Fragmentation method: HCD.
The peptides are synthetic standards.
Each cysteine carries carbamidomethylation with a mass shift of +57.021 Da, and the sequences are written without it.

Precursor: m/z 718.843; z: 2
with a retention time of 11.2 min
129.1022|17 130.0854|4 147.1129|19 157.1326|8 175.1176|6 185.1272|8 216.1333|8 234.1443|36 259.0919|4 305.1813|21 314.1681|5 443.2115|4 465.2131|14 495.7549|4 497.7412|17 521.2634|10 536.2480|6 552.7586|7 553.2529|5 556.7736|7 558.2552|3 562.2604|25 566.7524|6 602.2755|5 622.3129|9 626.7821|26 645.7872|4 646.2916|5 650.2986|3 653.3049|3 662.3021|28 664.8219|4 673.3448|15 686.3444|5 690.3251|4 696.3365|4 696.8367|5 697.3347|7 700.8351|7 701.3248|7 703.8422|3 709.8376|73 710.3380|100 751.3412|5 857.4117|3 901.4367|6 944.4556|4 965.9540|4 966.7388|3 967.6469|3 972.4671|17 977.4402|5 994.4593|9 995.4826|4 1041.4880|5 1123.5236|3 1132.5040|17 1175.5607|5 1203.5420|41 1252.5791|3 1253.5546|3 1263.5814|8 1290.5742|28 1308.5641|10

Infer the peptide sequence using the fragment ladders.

For precursor m/z 718.843 and charge 2+: neutral mass 1435.671 Da.

y ions: C-terminus first, starting mass water plus a proton (19.018):
y1 147.1129: +128.0951 = K
y2 234.1443: +87.0314 = S
y3 305.1813: +71.0370 = A
y4 465.2131: +160.0318 = C(+57.02)
y5 536.2480: +71.0349 = A
y6 650.2986: +114.0506 = N
y7 751.3412: +101.0426 = T
y9 994.4593: +243.1181 = a gap consistent with D + K, or G + W, or R + S
Subtract the last y ion from the whole peptide (MH+): 442.22 = a gap, left open

b ladder, read from the N-terminal end, beginning with a proton (1.007):
b2 185.1272: +184.1199 = a gap consistent with A + L/I
b3 314.1681: +129.0409 = E
b4 443.2115: +129.0434 = E
b6 686.3444: +243.1329 = a gap consistent with D + K, or R + S
b8 901.4367: +215.0923 = a gap consistent with N + T, or Q + S
b9 972.4671: +71.0304 = A
b10 1132.5040: +160.0369 = C(+57.02)
b11 1203.5420: +71.0380 = A
b12 1290.5742: +87.0322 = S
Gap from the last b ion to MH+ - H2O: 128.09 = K

That gives (184.1199 Da)EE(243.1329 Da)TNACASK; these steps do not settle the rest.

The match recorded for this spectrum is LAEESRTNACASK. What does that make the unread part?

184.1199: LA, 184.121 by calculation
243.1329: SR, 243.133 by calculation
Calculated mass 1435.673 Da; observed 1435.671 Da.

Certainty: 0.99
Interpreted peaks:
ion	m/z
y1-H2O	129.10
y1-NH3	130.09
y1	147.11
a2	157.13
b2	185.13
y2-H2O	216.13
y2	234.14
int EE	259.09
y3	305.18
b3	314.17
b4	443.21
y4	465.21
y9²⁺	497.74
y5	536.25
y10-H2O²⁺	553.25
y10²⁺	562.26
b10²⁺	566.75
b11²⁺	602.28
y11²⁺	626.78
b12²⁺	645.79
b12²⁺ isotope	646.29
y6	650.30
y12-H2O²⁺	653.30
y12²⁺	662.30
b6	686.34
p-H2O²⁺	709.84
p-NH3²⁺	710.34
y7	751.34
b8	901.44
b9	972.47
y9-NH3	977.44
y9	994.46
y10	1123.52
b10	1132.50
b11	1203.54
b12	1290.57